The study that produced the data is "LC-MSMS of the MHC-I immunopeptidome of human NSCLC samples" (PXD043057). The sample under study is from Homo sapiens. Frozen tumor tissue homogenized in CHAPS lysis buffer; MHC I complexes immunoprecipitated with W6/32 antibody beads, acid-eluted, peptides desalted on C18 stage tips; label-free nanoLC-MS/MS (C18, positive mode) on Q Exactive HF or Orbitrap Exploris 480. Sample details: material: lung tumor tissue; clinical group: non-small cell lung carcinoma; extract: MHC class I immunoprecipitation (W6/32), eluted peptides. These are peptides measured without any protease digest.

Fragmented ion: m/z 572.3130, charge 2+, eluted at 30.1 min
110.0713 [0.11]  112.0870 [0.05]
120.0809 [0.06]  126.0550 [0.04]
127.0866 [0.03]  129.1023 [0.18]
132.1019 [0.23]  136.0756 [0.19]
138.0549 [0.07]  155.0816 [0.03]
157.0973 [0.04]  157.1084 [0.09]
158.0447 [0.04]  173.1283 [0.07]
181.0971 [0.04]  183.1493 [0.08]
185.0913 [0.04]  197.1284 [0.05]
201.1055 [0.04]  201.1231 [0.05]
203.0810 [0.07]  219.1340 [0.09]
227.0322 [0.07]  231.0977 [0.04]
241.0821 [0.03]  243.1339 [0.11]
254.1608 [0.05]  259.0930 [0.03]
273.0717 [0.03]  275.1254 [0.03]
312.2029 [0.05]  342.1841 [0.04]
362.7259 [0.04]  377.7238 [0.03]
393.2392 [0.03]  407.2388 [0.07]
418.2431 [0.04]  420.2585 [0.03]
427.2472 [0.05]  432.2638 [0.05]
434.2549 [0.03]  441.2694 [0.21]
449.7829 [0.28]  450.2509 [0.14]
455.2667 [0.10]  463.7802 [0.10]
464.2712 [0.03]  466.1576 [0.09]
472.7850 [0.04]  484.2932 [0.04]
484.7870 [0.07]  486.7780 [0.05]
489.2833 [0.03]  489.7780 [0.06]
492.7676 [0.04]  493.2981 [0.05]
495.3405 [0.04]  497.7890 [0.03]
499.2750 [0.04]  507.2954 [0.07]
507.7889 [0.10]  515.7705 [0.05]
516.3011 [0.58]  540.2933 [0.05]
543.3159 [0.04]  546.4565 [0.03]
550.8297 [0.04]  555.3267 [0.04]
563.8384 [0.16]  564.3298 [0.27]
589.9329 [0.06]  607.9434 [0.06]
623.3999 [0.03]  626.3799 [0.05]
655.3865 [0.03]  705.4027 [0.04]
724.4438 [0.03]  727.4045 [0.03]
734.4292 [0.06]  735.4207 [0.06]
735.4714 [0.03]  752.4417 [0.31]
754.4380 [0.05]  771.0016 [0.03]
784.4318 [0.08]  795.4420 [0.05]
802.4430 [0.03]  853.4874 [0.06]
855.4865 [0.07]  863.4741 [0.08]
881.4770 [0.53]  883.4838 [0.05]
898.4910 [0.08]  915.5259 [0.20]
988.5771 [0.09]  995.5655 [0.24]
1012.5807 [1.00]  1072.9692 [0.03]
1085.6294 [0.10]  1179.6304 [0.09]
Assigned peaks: {"imm R-17": 112.0870, "y1": 132.1019, "a2": 201.1055, "y2-18": 243.1339, "b3": 342.1841, "b6^2": 377.7238, "PLRK internal": 495.3405, "y8-18^2": 497.7890, "PLRKQ internal": 623.3999, "b5": 626.3799, "PLRKQE internal": 752.4417, "b6": 754.4380, "y6-18": 784.4318, "y6": 802.4430, "a7": 855.4865, "b7": 883.4838, "y7-17": 898.4910, "y7": 915.5259, "y8": 1012.5807}
Shortlist:
  MPLRKQEEL [99%]
Formula: C49H86N14O15S
Bonds covered: 7 of 8
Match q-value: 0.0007
Observed mass: 1142.611 Da
Residues the ladder does not order: R4-K5